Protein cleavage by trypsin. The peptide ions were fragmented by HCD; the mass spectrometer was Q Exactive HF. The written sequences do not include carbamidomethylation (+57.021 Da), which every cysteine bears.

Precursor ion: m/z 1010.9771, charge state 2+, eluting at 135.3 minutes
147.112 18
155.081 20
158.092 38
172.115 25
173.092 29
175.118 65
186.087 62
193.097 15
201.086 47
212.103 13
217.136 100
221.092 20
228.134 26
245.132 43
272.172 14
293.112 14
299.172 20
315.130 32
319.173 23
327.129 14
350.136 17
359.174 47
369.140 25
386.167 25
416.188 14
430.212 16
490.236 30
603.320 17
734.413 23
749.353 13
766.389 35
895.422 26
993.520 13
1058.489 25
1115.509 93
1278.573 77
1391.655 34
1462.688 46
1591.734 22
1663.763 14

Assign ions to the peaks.
* 175.118 = y1
* 319.173 = y3
* 490.236 = y5
* 603.320 = y6
* 766.389 = y7
* 895.422 = y8
* 1058.489 = y9
* 1115.509 = y10
* 1278.573 = y11
* 1391.655 = y12
* 1462.688 = y13
* 1591.734 = y14
* 245.132 = b2
* 359.174 = b3
* 430.212 = b4
* 158.092 = y1-17
* 416.188 = y4-17
* 749.353 = y7-17
* 217.136 = a2
* 173.092 = int AE-28
* 186.087 = int NA
* 193.097 = int YG-28
* 201.086 = int AE
* 221.092 = int YG
* 228.134 = int IN
* 293.112 = int YE
* 299.172 = int INA
* 315.130 = int NAE
* 350.136 = int GYE
* 386.167 = int NAEA

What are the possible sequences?
- MINAEALYGYEYLGNSGR [very high, 99%]

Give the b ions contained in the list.
b2, b3 and b4.

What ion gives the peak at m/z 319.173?
m/z: 319.173 | Ion: y3 | Description: the last 3 residues (SGR), charge 1+

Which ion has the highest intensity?
The ion at m/z 217.136 is a2, corresponding to the first 2 residues (MI), charge 1+, minus CO.

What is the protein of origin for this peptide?
Dynein axonemal heavy chain 7 (CHLRE_02g141606v5, A0A2K3E486), residues 1413 to 1430 (not unique: other genes encoding it, 1).